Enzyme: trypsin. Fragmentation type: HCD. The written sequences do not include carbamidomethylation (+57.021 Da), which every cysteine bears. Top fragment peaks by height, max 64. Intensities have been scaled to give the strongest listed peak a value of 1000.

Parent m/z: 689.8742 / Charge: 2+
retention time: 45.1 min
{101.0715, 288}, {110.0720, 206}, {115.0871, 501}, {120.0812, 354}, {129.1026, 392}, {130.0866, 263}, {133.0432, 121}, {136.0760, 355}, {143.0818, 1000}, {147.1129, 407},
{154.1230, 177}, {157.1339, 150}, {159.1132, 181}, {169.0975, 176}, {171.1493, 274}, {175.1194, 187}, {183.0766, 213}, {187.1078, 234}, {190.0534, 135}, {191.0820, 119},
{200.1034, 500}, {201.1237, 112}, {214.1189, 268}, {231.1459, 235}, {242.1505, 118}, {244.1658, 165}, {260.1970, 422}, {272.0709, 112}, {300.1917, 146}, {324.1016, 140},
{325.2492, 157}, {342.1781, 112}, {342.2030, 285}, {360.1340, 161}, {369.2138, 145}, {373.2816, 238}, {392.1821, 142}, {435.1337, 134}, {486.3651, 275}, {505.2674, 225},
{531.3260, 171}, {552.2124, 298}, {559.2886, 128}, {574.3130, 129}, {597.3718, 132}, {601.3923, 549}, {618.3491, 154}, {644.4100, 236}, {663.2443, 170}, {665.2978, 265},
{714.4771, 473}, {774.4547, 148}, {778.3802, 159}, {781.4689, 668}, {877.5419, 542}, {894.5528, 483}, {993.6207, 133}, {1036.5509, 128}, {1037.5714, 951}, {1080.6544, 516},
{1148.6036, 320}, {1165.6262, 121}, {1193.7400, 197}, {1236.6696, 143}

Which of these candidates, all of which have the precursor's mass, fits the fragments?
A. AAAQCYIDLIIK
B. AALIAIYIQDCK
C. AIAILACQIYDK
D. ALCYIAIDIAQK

Option A. How many b and y ions match? 13 for A, 3 for B, 1 for C and 2 for D.

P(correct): 99%
Peak assignments: 143.0818 -> b2, 1037.5714 -> y8, 601.3923 -> y5, 877.5419 -> y7, 115.0871 -> a2, 200.1034 -> internal AQ, 714.4771 -> y6, 260.1970 -> y2, 147.1129 -> y1, 129.1026 -> y1-18, 136.0760 -> Imm-Y, 1148.6036 -> y9-17, 552.2124 -> internal CYID, 101.0715 -> Imm-Q, 342.2030 -> internal IDL, 486.3651 -> y4, 214.1189 -> b3, 130.0866 -> y1-17, 373.2816 -> y3, 505.2674 -> internal YIDL, 360.1340 -> internal AQC, 1236.6696 -> y10, 392.1821 -> internal YID, 324.1016 -> internal CY, 574.3130 -> y9-18(2+), 133.0432 -> Imm-C(cam), 1165.6262 -> y9, 342.1781 -> b4